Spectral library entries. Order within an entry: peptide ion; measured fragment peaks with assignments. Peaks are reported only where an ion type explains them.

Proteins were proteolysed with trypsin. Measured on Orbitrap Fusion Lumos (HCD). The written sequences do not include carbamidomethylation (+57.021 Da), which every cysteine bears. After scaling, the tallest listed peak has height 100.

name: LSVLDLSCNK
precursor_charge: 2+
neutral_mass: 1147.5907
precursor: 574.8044
mz_array: [129.102, 147.113, 173.128, 183.112, 185.165, 187.108, 201.124, 213.159, 229.118, 261.156, 282.182, 300.193, 328.186, 421.188, 508.220, 510.295, 528.306, 621.306, 736.332, 849.417, 948.483, 1035.516]
intensity_array: [10, 3, 16, 6, 10, 5, 28, 7, 9, 5, 46, 12, 5, 9, 27, 5, 5, 32, 93, 100, 48, 47]
annotation: ["y1-H2O", "y1", "a2", "b2-H2O", "internal-VL-CO", "internal-SV", "b2", "internal-VL", "internal-LD", "y2", "b3-H2O", "b3", "internal-VLD", "y3", "y4", "b5-H2O", "b5", "y5", "y6", "y7", "y8", "y9"]
Confidence: 0.99

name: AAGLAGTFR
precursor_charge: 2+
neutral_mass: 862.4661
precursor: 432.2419
mz_array: [115.087, 120.080, 143.082, 143.118, 171.113, 175.120, 200.104, 242.151, 285.193, 305.161, 313.187, 322.189, 332.694, 423.234, 463.225, 480.258, 533.281, 534.274, 551.295, 664.376, 704.381, 721.402, 792.435]
intensity_array: [20, 3, 18, 17, 6, 10, 30, 6, 20, 4, 8, 3, 2, 4, 2, 50, 3, 3, 100, 12, 2, 86, 10]
annotation: ["a2", "imm(F)", "b2", "internal-GL-CO", "internal-GL", "y1", "b3", "internal-AGL", "a4", "y2-NH3", "b4", "y2", "y6(2+)", "y3", "y4-NH3", "y4", "y5-H2O", "y5-NH3", "y5", "y6", "y7-NH3", "y7", "y8"]
Confidence: 0.99

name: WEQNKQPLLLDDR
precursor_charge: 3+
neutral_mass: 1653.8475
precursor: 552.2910
mz_array: [159.092, 175.120, 183.149, 211.144, 288.133, 290.147, 316.132, 342.205, 343.665, 405.171, 421.243, 447.710, 456.222, 504.251, 518.259, 546.618, 631.343, 661.369, 661.866, 669.301, 670.376, 686.331, 725.897, 726.389, 734.893, 735.396, 744.423, 797.363, 814.390, 841.481, 952.517, 969.537]
intensity_array: [35, 22, 13, 12, 8, 49, 16, 7, 7, 18, 23, 13, 13, 12, 55, 10, 100, 16, 17, 9, 7, 12, 7, 13, 8, 9, 20, 13, 22, 95, 8, 7]
annotation: ["imm(W)", "y1", "internal-PL-CO", "internal-PL", "a2", "y2", "b2", "internal-LLD", "b5(2+)", "y3", "y7(2+)", "b7-NH3(2+)", "b7(2+)", "b8-NH3(2+)", "y4", "prec-NH3(3+)", "y5", "y11-H2O(2+)", "y11-NH3(2+)", "b5-NH3", "y11(2+)", "b5", "y12-H2O(2+)", "y12-NH3(2+)", "y12(2+)", "y12(2+) isotope", "y6", "b6-NH3", "b6", "y7", "y8-NH3", "y8"]
Confidence: 0.99